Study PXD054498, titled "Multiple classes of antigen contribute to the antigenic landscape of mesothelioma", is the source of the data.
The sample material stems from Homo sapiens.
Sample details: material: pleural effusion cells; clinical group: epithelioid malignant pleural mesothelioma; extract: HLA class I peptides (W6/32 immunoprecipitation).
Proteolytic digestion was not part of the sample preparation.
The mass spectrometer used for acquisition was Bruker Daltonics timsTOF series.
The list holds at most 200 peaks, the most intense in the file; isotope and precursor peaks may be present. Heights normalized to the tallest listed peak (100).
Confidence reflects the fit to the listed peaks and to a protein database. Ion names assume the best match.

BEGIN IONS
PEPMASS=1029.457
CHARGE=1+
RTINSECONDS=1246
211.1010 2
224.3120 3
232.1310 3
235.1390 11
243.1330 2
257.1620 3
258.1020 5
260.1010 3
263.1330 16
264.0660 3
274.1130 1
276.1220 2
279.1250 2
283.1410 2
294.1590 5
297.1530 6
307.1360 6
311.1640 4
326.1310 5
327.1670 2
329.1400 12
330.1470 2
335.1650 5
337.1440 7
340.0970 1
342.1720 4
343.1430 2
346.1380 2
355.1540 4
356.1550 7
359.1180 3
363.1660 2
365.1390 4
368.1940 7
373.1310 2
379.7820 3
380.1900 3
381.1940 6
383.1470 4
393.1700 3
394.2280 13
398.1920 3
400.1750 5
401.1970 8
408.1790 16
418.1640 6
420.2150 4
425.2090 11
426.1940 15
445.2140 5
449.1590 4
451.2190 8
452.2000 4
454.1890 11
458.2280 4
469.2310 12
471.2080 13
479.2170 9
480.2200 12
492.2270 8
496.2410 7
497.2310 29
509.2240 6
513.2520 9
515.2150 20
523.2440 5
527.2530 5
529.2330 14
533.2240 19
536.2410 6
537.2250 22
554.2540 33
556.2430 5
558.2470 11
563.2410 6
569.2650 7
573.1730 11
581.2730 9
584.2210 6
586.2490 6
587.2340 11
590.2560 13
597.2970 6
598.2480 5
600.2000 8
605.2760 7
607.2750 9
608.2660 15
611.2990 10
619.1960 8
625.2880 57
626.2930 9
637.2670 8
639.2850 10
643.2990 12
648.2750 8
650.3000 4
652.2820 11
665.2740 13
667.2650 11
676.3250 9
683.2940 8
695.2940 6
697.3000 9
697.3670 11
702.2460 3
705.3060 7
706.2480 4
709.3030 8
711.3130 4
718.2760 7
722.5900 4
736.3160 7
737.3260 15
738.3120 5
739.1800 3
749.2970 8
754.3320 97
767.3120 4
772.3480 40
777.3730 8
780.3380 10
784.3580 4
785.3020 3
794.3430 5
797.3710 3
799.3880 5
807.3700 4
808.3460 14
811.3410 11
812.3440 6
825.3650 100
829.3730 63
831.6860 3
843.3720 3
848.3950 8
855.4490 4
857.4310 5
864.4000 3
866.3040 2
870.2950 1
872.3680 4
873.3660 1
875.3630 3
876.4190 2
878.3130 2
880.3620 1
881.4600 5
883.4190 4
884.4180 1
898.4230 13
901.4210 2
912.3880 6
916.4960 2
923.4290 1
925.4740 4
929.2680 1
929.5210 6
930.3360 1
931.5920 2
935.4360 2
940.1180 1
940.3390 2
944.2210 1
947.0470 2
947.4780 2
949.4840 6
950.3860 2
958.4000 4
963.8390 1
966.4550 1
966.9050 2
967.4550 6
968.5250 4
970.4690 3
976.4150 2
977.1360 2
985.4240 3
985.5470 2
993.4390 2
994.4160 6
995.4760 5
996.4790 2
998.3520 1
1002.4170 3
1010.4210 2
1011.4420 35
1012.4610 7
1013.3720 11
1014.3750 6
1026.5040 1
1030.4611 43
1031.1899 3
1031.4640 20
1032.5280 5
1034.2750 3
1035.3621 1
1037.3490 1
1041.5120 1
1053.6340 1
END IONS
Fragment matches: y4+ (533.2240), y7+ +PAA (772.3480), y8+ +G (829.3730), b3+ +AEG (258.1020), b4+ +P (355.1540), b5+ +A (426.1940), b6+ +A (497.2310), b7+ +Q (625.2880), b8+ +E (754.3320), b9+ +A (825.3650), y4-H2O+ (515.2150), y5-H2O+ (586.2490), y5-NH3+ (587.2340), b5-H2O+ (408.1790), b6-H2O+ (479.2170), b7-H2O+ (607.2750), b7-NH3+ (608.2660), b8-H2O+ (736.3160), b9-NH3+ (808.3460), a4+ (327.1670), a6+ (469.2310), a7+ (597.2970), a9+ (797.3710), precursor-H2O+ (1011.4420), int(GPAA) (297.1530), int(AQE) (329.1400), int(PAAQ) (368.1940), int(AAQE) (400.1750), int(AQE) 13C (330.1470), b7+ 13C (626.2930), precursor-H2O+ 13C (1012.4610)
ID: AEGPAAQEAW (99%)
Modifications: none
Elemental formula: C45H64N12O16
Explained intensity: 40%
Bond coverage: 8 of 9
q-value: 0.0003
Source protein: Sesquipedalian-2 (PHETA2, Q6ICB4)
Protein positions: 103-112
Species: Homo sapiens
Stretches of unproven order: A1-E2